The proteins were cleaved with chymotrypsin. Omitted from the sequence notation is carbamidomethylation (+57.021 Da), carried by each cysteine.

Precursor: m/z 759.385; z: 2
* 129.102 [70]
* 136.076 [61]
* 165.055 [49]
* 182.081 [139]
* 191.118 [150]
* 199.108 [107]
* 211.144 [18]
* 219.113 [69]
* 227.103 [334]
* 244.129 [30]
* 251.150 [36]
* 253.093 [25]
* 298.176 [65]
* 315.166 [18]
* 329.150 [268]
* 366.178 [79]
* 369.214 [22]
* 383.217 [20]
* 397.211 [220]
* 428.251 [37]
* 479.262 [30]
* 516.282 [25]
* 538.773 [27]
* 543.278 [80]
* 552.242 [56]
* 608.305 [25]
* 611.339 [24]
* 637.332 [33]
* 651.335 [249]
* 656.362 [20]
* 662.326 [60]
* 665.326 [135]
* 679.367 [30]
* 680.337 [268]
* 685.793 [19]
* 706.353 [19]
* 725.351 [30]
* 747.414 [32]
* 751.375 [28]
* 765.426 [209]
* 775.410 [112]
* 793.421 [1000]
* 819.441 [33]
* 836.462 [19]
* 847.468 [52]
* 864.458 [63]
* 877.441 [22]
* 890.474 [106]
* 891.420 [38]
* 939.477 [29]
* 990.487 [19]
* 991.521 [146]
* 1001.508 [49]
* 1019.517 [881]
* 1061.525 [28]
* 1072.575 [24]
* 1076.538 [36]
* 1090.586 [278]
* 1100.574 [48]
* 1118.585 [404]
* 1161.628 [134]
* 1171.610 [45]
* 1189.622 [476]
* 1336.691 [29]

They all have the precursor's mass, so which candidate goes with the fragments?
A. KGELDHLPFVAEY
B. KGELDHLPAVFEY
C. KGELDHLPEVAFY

C
Matched b and y ions by option: 10 for A, 10 for B and 14 for C.

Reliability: very high
Peak annotations: y1 at 182.081; y2 at 329.150; y6 at 725.351; b3 at 315.166; b4 at 428.251; b5 at 543.278; b6 at 680.337; b7 at 793.421; b7²⁺ at 397.211; b8 at 890.474; b9 at 1019.517; b10 at 1118.585; b11 at 1189.622; b12 at 1336.691; b6-H2O at 662.326; b7-H2O at 775.410; b9-H2O at 1001.508; b10-H2O at 1100.574; b11-H2O at 1171.610; a7 at 765.426; a9 at 991.521; a10 at 1090.586; a11 at 1161.628; AF-CO internal at 191.118; PE-CO internal at 199.108; LP internal at 211.144; AF internal at 219.113; PE internal at 227.103; HL internal at 251.150; DH internal at 253.093; LDH internal at 366.178; LDHL internal at 479.262; imm. Y at 136.076